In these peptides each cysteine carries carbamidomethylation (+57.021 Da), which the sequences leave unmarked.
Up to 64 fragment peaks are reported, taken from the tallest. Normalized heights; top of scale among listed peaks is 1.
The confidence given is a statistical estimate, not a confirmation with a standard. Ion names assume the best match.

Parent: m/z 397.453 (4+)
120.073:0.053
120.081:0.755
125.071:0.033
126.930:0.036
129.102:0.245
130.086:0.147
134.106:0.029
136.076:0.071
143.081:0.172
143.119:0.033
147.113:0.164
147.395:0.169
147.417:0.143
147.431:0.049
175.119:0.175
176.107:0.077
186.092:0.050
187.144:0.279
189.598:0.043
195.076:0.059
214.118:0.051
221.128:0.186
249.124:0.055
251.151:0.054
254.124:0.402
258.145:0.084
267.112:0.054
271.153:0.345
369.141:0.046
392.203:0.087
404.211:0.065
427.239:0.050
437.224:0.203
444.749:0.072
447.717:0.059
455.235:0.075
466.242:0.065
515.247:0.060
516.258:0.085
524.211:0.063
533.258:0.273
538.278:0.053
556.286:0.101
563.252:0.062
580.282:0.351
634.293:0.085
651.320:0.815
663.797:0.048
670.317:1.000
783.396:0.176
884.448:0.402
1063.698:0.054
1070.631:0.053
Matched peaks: y5 (670.317), imm(F) (120.081), y7 (884.448), b2-NH3 (254.124), b2 (271.153), y4 (533.258), y1-H2O (129.102), b4-H2O (437.224), internal TF-CO (221.128), y6 (783.396), y1 (147.113), y1-NH3 (130.086), b5 (556.286), y6(2+) (392.203), y8(2+) (516.258), y2-H2O (258.145), b4 (455.235), y3 (404.211), internal HEQE (524.211), y4-H2O (515.247), internal TF (249.124), internal LH (251.151), b5-H2O (538.278), a4 (427.239)
Candidate: NRPSTFTLHEQEK
Est. probability: 99%
Other possibilities: none found
Modifications: none
Elemental formula: C68H107N21O23
Bond coverage: 9 of 12
Observed mass: 1585.783 Da
Order not fixed by the main ion series: N1-R2, P3-S4, Q11-E12

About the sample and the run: Species listed for the study: Spodoptera frugiperda and Trichoplusia ni. Sample details: strain: High Five; material: cells; extract: tryptic peptides, high pH reversed-phase prefractionated; method: MaxQuant Andromeda peak list, HCD FTMS. The peptides come from proteins digested with trypsin. Note that fragments of known charge are reported as if singly charged.